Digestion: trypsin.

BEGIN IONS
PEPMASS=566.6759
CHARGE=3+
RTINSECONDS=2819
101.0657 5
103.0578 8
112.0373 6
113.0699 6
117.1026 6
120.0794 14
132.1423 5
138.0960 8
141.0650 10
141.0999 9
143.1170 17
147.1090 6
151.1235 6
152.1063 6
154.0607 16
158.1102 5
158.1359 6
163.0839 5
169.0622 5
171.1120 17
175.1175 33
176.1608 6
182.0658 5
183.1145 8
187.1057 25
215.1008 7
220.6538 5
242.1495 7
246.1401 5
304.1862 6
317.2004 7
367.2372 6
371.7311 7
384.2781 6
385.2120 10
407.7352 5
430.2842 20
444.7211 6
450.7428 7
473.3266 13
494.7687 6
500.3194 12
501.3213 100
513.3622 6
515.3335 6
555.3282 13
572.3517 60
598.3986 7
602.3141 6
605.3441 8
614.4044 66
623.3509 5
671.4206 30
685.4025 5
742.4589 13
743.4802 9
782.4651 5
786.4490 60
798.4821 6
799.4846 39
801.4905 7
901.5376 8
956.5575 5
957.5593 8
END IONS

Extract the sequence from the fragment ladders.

In neutral form, the 3+ precursor at m/z 566.6759 has a mass of 1697.006 Da.

y series, read from the C-terminus, starting from water plus a proton (19.018):
y1 175.1175: +156.0997 = R
y? 515.3335: +340.2160 = an unresolved gap
y? 572.3517: +57.0182 = G
y? 671.4206: +99.0689 = V
y? 786.4490: +115.0284 = D
y? 956.5575: +170.1085 = a gap (could be A + V, or G + L/I, in either order)
MH+ - last y ion: 741.46 = an unresolved gap

Starting from a proton (1.007), the b series reads from the N-terminus:
b1 317.2004: +316.1931 = S with the terminal +229.16
b2 430.2842: +113.0838 = L/I
b3 501.3213: +71.0371 = A
b4 614.4044: +113.0831 = L/I
b5 742.4589: +128.0545 = Q
b6 799.4846: +57.0257 = G

b 799.4846 plus y 786.4490 differs from the neutral mass plus two protons by 113.09 = L/I

From these steps alone: [+229.1629]-SLALQGLDVG<340.2160>R. Leu and Ile weigh the same, so both are written L.

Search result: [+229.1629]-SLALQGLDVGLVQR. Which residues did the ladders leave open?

LVQ weighs 340.211, for the gap of 340.2160.
The peptide's calculated mass is 1697.004 Da.

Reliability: 99%
Assigned peaks: 143.1170 = int GL-28, 171.1120 = int GL, 175.1175 = y1, 187.1057 = int DV-28, 215.1008 = int DV, 242.1495 = int LQ, 317.2004 = b1, 385.2120 = y3-17, 430.2842 = b2, 473.3266 = a3, 501.3213 = b3, 515.3335 = y4, 555.3282 = y5-17, 572.3517 = y5, 614.4044 = b4, 671.4206 = y6, 742.4589 = b5, 782.4651 = b6-17, 786.4490 = y7, 799.4846 = b6, 956.5575 = y9